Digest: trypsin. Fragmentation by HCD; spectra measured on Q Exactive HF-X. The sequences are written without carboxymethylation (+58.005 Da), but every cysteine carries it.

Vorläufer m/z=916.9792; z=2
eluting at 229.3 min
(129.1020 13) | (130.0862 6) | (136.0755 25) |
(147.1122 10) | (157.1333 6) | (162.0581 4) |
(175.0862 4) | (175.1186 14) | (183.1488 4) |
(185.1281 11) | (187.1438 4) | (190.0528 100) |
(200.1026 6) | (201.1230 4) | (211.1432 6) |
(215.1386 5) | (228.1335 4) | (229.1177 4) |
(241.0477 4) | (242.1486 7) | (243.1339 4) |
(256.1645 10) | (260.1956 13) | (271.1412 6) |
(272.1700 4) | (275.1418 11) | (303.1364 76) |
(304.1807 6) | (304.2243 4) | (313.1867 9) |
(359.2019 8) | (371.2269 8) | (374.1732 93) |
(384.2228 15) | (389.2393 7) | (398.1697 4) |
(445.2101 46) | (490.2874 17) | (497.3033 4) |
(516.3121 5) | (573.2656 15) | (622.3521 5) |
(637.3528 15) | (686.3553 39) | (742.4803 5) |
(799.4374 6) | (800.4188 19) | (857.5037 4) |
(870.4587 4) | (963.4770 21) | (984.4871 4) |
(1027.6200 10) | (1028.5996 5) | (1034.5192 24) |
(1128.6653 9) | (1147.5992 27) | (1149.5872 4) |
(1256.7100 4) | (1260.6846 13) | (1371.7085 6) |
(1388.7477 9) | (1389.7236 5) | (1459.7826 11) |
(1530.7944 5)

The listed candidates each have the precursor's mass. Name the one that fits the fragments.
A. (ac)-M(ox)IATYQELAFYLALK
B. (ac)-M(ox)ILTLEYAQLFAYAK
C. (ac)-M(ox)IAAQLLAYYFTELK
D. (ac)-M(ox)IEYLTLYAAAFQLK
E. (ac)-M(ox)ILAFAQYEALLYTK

C, namely (ac)-M(ox)IAAQLLAYYFTELK. Matched b and y ions by option: 7 for A, 4 for B, 21 for C, 5 for D and 4 for E.

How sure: 0.99
Labelled peaks: 147.1122 = y1 +K; 260.1956 = y2 +L; 389.2393 = y3 +E; 490.2874 = y4 +T; 637.3528 = y5 +F; 800.4188 = y6 +Y; 963.4770 = y7 +Y; 1034.5192 = y8 +A; 1147.5992 = y9 +L; 1260.6846 = y10 +L; 1388.7477 = y11 +Q; 1459.7826 = y12 +A; 1530.7944 = y13 +A; 190.0528 = b1 +(ac)-M(ox); 303.1364 = b2 +I; 374.1732 = b3 +A; 445.2101 = b4 +A; 573.2656 = b5 +Q; 686.3553 = b6 +L; 799.4374 = b7 +L; 870.4587 = b8 +A; 129.1020 = y1-H2O; 130.0862 = y1-NH3; 371.2269 = y3-H2O; 1371.7085 = y11-NH3; 622.3521 = b6-CH4SO; 162.0581 = a1; 275.1418 = a2; 157.1333 = int. IA-CO; 185.1281 = int. IA; 200.1026 = int. AQ; 215.1386 = int. EL-CO; 242.1486 = int. QL; 243.1339 = int. EL; 256.1645 = int. IAA; 271.1412 = int. AAQ; 313.1867 = int. AQL; 384.2228 = int. IAAQ; 398.1697 = int. AYY; 136.0755 = imm(Y)